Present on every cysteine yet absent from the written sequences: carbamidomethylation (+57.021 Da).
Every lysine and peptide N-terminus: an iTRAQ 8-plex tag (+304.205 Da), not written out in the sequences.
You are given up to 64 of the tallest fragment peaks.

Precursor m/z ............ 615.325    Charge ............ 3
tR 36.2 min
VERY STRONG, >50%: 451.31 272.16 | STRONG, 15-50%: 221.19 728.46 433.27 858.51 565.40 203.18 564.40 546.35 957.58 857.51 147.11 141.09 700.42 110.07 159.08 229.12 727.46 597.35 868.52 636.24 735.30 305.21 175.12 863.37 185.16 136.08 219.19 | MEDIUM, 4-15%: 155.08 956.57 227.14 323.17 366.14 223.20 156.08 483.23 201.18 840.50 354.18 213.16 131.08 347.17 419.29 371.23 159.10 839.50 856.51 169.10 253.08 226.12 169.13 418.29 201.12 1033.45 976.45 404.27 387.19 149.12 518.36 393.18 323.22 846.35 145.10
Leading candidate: QLPGPAIQVCEGDR [high, 99%]
Theoretical neutral mass: 1842.9565 Da
Matched intensity: 18%
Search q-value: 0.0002
What each peak is:
175.12,y1
347.17,y3
433.27,b1
518.36,a2
546.35,b2
636.24,y5
700.42,b4
735.30,y6
846.35,y7-NH3
863.37,y7
868.52,b6
976.45,y8

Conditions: The sample originates from Penaeus vannamei. Proteolysis: trypsin. Spectra were acquired on Q Exactive HF.